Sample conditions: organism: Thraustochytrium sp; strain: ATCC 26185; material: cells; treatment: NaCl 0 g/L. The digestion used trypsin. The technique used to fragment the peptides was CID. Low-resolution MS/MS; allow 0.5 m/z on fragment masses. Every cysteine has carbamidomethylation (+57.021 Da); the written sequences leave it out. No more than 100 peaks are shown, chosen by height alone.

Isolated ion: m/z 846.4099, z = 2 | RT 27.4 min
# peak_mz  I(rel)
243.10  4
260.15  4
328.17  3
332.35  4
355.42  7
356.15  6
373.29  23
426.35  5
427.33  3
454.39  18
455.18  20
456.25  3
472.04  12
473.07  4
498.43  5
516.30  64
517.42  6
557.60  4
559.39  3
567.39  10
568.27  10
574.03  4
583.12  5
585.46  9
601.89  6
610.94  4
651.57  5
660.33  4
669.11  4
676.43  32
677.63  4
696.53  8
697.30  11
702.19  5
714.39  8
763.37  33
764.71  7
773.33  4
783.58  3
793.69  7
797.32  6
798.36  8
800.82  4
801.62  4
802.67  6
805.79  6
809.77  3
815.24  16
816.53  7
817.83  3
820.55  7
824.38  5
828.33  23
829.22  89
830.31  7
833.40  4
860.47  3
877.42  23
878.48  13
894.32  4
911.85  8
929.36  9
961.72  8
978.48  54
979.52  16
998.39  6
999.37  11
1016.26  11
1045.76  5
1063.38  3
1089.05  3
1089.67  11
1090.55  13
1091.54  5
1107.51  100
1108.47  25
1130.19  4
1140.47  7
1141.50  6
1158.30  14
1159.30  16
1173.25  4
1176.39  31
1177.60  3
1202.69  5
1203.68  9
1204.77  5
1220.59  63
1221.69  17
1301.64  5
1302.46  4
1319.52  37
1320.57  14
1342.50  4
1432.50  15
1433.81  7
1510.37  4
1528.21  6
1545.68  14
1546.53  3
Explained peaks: 332.35 y3+ +GQK; 516.30 y5+ +PS; 676.43 y6+ +C; 763.37 y7+ +S; 877.42 y8+ +N; 978.48 y9+ +T; 1107.51 y10+ +E; 1220.59 y11+ +I; 610.94 y11++; 1319.52 y12+ +V; 1432.50 y13+ +I; 260.15 b2+ +QM; 373.29 b3+ +I; 472.04 b4+ +V; 585.46 b5+ +I; 714.39 b6+ +E; 815.24 b7+ +T; 929.36 b8+ +N; 1176.39 b10+ +SC; 1545.68 b14+; 860.47 y8-NH3+; 1090.55 y10-NH3+; 1202.69 y11-H2O+; 1203.68 y11-NH3+; 1301.64 y12-H2O+; 243.10 b2-NH3+; 356.15 b3-NH3+; 454.39 b4-H2O+; 455.18 b4-NH3+; 567.39 b5-H2O+; 568.27 b5-NH3+; 696.53 b6-H2O+; 697.30 b6-NH3+; 797.32 b7-H2O+; 798.36 b7-NH3+; 998.39 b9-H2O+; 999.37 b9-NH3+; 1342.50 b12-H2O+; 456.25 b4-NH3+ 13C; 473.07 b4+ 13C; 517.42 y5+ 13C; 878.48 y8+ 13C; 979.52 y9+ 13C; 1091.54 y10-NH3+ 13C; 1108.47 y10+ 13C; 1204.77 y11-NH3+ 13C; 1221.69 y11+ 13C; 1302.46 y12-H2O+ 13C; 1320.57 y12+ 13C; 1546.53 b14+ 13C
Proposed sequence: QMIVIETNSCPSGQK
Match probability: 99%
Modified residues: only the fixed ones
Molecular formula: C69H118N20O25S2
Calculated mass: 1690.8018 Da
Neutral mass: 1690.805 Da
Residues the ladder does not order: Q1-M2, P11-S12, G13-Q14